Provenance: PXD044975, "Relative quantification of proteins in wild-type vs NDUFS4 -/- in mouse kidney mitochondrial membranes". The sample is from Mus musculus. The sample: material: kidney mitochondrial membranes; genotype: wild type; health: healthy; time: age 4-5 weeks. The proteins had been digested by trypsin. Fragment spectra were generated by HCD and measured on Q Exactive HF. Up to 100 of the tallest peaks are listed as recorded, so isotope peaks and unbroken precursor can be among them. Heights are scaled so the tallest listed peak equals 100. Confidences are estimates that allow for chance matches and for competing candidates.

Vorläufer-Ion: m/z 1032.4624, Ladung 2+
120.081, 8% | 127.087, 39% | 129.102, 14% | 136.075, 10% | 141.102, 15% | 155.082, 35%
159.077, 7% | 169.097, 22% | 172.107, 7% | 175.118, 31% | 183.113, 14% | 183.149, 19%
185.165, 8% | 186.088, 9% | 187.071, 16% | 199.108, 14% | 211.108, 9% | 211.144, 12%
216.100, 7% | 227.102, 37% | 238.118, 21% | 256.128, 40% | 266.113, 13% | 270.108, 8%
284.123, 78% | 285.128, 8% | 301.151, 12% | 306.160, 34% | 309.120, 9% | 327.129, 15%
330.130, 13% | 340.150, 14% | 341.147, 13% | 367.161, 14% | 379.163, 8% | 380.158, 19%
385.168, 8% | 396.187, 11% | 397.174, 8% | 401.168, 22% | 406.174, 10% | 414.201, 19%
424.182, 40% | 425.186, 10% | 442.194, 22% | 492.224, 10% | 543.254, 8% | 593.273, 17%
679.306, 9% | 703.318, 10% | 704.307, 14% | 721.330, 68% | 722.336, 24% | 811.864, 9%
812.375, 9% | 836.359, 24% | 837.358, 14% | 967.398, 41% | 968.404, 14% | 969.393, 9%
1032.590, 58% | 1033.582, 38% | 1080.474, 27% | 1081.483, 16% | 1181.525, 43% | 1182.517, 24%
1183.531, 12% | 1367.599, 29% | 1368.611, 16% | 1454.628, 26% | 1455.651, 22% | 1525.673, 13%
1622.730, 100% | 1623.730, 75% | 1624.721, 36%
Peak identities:
  175.118 y1+ +R
  306.160 y2+ +M
  492.224 y4+ +GE
  593.273 y5+ +T
  721.330 y6+ +Q
  836.359 y7+ +D
  967.398 y8+ +M
  1080.474 y9+ +L
  1181.525 y10+ +T
  1367.599 y11+ +W
  1454.628 y12+ +S
  1525.673 y13+ +A
  1622.730 y14+ +P
  811.864 y14++
  155.082 b2+ +GP
  284.123 b3+ +E
  341.147 b4+ +G
  442.194 b5+ +T
  703.318 y6-H2O+
  704.307 y6-NH3+
  266.113 b3-H2O+
  424.182 b5-H2O+
  679.306 b8-H2O+
  127.087 a2+
  256.128 a3+
  414.201 a5+
  141.102 int PA-CO
  159.077 int GT
  169.097 int PA
  187.071 int EG
  199.108 int TP
  227.102 int PE
  543.254 int PASWT
  285.128 b3+ M+1
  425.186 b5-H2O+ M+1
  722.336 y6+ M+1
  837.358 y7+ M+1
  968.404 y8+ M+1
  1081.483 y9+ M+1
  1368.611 y11+ M+1
  1623.730 y14+ M+1
  1624.721 y14+ M+2
Best match: GPEGTPASWTLMDQTGEMR
Probability correct: 0.99
Lower-ranked matches: none
Mods: none | Formula: C86H134N24O31S2 | Protein: Glycine N-acyltransferase (Glyat, Q91XE0) | Stretches of unproven order: G1-P2, G16-E17